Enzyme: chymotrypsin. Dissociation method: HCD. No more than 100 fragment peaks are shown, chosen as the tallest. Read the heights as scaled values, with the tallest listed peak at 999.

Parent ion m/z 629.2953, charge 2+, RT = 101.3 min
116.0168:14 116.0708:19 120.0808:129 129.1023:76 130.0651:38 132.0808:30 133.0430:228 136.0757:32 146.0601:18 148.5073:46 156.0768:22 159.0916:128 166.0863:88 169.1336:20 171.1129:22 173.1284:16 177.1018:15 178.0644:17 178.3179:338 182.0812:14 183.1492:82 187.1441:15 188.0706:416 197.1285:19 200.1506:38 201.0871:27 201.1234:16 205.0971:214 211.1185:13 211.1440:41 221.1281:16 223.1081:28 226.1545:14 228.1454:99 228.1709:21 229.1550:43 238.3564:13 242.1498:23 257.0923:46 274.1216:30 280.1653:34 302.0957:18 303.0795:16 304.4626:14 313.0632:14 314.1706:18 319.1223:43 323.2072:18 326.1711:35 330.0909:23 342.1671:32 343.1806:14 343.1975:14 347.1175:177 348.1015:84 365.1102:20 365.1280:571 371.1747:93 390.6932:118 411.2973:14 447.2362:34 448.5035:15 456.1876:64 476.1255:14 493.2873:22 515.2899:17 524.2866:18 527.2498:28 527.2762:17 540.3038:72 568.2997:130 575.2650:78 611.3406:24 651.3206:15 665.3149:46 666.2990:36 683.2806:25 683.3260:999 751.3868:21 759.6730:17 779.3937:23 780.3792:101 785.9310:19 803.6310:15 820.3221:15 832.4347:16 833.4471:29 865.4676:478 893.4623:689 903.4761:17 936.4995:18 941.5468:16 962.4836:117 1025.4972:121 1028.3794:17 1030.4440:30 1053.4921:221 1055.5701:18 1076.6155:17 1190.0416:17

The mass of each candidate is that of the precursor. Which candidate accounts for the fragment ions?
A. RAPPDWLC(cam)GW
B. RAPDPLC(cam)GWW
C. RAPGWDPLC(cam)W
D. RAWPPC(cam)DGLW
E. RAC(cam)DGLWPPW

C
Ion types: b and y; matched: 5 for A, 5 for B, 14 for C, 5 for D and 5 for E.

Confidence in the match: firm
Ions assigned:
133.0430  Imm-C(cam)
159.0916  Imm-W
183.1492  internal PL-CO
200.1506  a2
205.0971  y1
211.1185  b2-NH3
211.1440  internal PL
228.1454  b2
274.1216  internal LC(cam)
326.1711  internal DPL
342.1671  b6^2+
347.1175  y2-H2O
365.1280  y2
371.1747  internal PLC(cam)
390.6932  b7^2+
447.2362  b8^2+
456.1876  internal PGWD
527.2498  b9^2+
540.3038  a5
568.2997  b5
575.2650  y4
665.3149  b6-H2O
666.2990  b6-NH3
683.3260  b6
780.3792  b7
865.4676  a8
893.4623  b8
1025.4972  a9
1030.4440  y8
1053.4921  b9